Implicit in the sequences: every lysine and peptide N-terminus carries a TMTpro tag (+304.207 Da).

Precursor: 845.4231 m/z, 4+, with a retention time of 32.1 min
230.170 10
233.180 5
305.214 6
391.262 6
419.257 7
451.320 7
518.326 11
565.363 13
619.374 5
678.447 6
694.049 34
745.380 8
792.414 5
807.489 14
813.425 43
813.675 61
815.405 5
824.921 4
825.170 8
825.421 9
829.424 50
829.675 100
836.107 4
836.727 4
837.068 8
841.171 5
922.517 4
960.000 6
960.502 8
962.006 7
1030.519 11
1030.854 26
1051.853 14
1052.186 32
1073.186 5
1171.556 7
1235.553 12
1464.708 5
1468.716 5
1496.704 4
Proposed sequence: NM[Oxidation]QDM[Oxidation]VEDYRNKYEDEINK (0.90)
Modifications: oxidation on M2 and oxidation on M5
Elemental formula: C125[13C]21H231N31[15N]6O49S2
Bonds covered: 7 of 18
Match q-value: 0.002
From protein: Keratin, type II cytoskeletal 1 (KRT1, P04264)
Residues: 258-276
Neutral mass: 3377.663 Da
Matched peaks:
451.320,y1+
565.363,y2+
678.447,y3+
807.489,y4+
922.517,y5+
694.049,y11+++
419.257,b1+
745.380,b4-CH4SO+
1235.553,b8-CH4SO+
391.262,a1+
829.424,p-CH4SO++++
841.171,p-NH3++++
305.214,intact tag
829.675,p-CH4SO++++ iso1

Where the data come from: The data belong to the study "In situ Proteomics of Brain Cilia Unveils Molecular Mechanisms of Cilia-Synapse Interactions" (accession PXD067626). The sample is from Mus musculus. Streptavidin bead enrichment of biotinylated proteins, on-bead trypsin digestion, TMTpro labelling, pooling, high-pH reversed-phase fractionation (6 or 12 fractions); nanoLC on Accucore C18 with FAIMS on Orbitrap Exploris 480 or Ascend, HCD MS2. Sample conditions: extract: streptavidin-enriched biotinylated proteins; fraction: fraction 4. Enzyme: trypsin. Fragmentation was done with HCD.